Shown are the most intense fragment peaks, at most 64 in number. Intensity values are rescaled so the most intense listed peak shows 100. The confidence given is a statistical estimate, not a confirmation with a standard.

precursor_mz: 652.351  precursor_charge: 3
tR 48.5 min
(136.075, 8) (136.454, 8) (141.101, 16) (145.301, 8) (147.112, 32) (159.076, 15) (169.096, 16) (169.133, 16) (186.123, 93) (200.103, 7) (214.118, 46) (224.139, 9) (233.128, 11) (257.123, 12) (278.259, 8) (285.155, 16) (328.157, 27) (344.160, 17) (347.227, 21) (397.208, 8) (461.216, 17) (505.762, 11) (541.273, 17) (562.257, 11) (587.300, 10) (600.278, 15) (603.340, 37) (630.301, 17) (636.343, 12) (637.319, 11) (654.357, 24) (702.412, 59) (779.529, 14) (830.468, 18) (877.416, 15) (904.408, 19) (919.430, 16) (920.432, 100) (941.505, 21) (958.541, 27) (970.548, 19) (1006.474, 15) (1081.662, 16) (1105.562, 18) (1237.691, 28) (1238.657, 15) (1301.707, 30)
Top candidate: NVAQQLPVM(+15.99)QQVQQSLK (0.99)
Monoisotopic mass: 1954.0306 Da; Matched intensity: 56%; Backbone bonds with an ion: 11 of 16; Protein's organism: Paramecium tetraurelia; Observed mass: 1954.031 Da
Assignments: y_1 147.112, a_2 186.123, int. AQ 200.103, b_2 214.118, int. QQ 257.123, b_3 285.155, int. PVM(+15.99) 344.160, y_3 347.227, b_5 541.273, int. PVM(+15.99)QQ 600.278, y_5 603.340, b_6-H2O 636.343, b_6-NH3 637.319, b_6 654.357, y_6 702.412, y_7 830.468, y_8-NH3 941.505, y_8 958.541, y_9 1105.562, y_11-CH4SO 1237.691, y_11 1301.707

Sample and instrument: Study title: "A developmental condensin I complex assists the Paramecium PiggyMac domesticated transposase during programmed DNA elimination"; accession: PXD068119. Organism: Paramecium tetraurelia. Enzyme used for proteolysis: trypsin. The instrument used was timsTOF Pro 2.